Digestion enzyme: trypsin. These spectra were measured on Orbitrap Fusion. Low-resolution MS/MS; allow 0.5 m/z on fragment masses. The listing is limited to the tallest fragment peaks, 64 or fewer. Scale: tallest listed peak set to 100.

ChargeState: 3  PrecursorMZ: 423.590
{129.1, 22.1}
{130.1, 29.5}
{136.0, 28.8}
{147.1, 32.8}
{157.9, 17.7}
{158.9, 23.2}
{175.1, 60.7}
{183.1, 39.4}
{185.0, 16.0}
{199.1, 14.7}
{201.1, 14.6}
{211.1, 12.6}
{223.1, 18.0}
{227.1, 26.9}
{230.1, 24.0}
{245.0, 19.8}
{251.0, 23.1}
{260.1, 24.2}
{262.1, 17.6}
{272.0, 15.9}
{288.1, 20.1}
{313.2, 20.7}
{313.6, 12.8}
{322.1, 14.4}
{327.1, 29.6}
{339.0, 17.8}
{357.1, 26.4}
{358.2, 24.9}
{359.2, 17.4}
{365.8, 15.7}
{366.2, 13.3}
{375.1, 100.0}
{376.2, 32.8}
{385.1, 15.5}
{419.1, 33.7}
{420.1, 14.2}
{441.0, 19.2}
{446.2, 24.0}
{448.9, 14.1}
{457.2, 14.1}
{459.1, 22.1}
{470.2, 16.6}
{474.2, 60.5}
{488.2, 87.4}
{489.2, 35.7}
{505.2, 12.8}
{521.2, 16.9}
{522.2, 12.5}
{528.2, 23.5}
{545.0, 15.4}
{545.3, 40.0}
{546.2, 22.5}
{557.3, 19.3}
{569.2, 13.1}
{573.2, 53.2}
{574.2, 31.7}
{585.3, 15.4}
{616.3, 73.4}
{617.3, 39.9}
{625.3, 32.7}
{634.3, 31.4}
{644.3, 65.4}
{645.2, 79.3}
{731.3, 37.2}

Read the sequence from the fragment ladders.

The uncharged mass of the precursor at m/z 423.590 (3+) is 1267.748 Da.

In the y series, reading runs from the C-terminus and begins at water plus a proton (19.018):
y1 175.1: +156.1 = R
y2 262.1: +87.0 = S
y3 375.1: +113.0 = L/I
y4 488.2: +113.1 = L/I
y5 625.3: +137.1 = H
Beyond the last y ion, up to the whole peptide (MH+): 643.5 = an unassigned stretch

The b ions, taken from the N-terminus, build up from a proton (1.007):
b? 327.1: +326.1 = a gap consistent with Y + Y
b? 474.2: +147.1 = F
b? 573.2: +99.0 = V
b? 644.3: +71.1 = A

So far the sequence reads [326.1]FVAHLLSR, with masses in place of the unread parts. I and L are not distinguished.

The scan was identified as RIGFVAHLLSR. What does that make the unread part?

326.1 = RIG (calculated 326.207)
Total: 1267.751 Da calculated, 1267.748 Da from the precursor.

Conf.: 99%
Fragment matches: 175.1 y1+, 262.1 y2+, 313.2 y5++, 327.1 b3+, 357.1 y3-H2O+, 375.1 y3+, 376.2 y3+ M+1, 446.2 a4+, 457.2 b4-NH3+, 470.2 y4-H2O+, 474.2 b4+, 488.2 y4+, 489.2 y4+ M+1, 557.3 y10++, 573.2 b5+, 625.3 y5+, 644.3 b6+